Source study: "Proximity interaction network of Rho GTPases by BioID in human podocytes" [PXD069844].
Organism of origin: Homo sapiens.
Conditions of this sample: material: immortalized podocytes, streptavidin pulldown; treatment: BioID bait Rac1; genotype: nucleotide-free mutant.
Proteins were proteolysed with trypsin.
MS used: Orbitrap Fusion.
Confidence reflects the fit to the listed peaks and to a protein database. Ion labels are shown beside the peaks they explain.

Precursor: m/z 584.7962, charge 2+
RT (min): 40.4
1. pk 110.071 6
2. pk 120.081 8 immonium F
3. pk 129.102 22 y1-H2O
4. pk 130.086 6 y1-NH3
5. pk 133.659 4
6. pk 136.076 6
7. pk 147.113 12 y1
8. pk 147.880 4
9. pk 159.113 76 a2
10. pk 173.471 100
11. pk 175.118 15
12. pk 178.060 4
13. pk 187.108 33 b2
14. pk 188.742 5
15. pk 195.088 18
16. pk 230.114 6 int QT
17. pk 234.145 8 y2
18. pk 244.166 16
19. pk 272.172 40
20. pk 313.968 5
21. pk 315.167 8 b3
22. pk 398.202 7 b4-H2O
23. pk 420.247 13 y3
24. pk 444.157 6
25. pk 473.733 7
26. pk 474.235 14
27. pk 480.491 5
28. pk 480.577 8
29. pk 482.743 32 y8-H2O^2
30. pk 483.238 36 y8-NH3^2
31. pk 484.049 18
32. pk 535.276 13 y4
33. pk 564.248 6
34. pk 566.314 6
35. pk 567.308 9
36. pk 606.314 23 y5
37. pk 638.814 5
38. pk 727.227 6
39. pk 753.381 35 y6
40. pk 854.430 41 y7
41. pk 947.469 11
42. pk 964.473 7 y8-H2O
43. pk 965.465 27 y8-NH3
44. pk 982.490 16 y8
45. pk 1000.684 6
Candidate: SVQTFADK(cm)SK (0.75)
Observed mass: 1167.578 Da